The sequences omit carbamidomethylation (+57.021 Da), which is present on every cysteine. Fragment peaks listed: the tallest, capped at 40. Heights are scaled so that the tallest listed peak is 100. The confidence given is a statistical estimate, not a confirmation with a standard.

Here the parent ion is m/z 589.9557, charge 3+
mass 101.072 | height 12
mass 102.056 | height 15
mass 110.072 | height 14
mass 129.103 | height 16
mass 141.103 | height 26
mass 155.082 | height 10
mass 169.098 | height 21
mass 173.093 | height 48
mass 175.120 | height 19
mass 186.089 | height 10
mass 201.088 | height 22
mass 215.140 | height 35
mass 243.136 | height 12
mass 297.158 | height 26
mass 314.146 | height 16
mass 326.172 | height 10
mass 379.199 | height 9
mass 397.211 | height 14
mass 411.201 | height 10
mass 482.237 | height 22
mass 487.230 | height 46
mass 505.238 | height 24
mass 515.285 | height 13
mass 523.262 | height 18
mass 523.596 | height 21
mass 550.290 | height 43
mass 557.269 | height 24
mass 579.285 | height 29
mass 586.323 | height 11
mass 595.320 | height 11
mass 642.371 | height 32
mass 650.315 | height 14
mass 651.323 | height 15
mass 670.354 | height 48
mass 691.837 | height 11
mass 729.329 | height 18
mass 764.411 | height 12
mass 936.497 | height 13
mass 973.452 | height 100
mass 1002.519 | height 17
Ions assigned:
ion	m/z
immonium Q	101.072
immonium E	102.056
immonium H	110.072
a2	173.093
y1	175.120
b2	201.088
int(PAQ)	297.158
int(AQN)	314.146
int(PAQN)	411.201
int(PAQNA)	482.237
y9^2	487.230
y5	505.238
y15^3	523.262
y15^3 iso1	523.596
y11^2	579.285
int(PAQNAL)	595.320
y13-17^2	691.837
y7	729.329
y9	973.452
Rank 1: AEPAQNALPFSHSAGDR
Est. probability: 90%
Modified residues: none
Calculated mass: 1766.8336 Da
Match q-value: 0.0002
Protein: Homer protein homolog 1 (Homer1, Q9Z214)
Position in protein: 164-180
Measured neutral mass: 1766.845 Da

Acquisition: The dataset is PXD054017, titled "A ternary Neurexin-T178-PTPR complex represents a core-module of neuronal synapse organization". Species listed for the study: Mus musculus and Rattus norvegicus. Protease used: trypsin. Fragmented using HCD.